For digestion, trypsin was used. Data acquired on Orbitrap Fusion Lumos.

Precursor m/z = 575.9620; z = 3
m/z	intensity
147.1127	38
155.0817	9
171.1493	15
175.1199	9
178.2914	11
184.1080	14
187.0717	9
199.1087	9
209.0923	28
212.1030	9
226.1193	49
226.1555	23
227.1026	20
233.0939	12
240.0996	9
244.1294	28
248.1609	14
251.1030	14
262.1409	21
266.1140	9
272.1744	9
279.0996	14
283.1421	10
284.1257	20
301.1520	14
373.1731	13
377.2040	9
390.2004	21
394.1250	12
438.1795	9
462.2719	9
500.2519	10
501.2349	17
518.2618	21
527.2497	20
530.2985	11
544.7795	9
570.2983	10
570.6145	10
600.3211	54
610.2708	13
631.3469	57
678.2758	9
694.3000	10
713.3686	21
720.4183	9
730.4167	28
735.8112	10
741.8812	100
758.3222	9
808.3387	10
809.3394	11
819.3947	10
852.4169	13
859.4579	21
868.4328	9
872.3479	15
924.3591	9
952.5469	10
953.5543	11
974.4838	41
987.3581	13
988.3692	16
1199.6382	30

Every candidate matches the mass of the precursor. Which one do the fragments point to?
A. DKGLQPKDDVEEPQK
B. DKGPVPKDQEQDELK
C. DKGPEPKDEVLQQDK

C
Series b and y, matched ions: 5 for A, 5 for B and 15 for C.

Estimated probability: 0.99
Matched peaks:
y1 +K 147.1127
y2 +D 262.1409
y3 +Q 390.2004
y4 +Q 518.2618
y5 +L 631.3469
y6 +V 730.4167
y7 +E 859.4579
y8 +D 974.4838
y10 +PK 1199.6382
y10^2 600.3211
y12^2 +PE 713.3686
y13^2 +G 741.8812
b2 +DK 244.1294
b3 +G 301.1520
b5 +PE 527.2497
y3-NH3 373.1731
y4-H2O 500.2519
y4-NH3 501.2349
b2-H2O 226.1193
b2-NH3 227.1026
b3-H2O 283.1421
b3-NH3 284.1257
internal GP 155.0817
internal PK 226.1555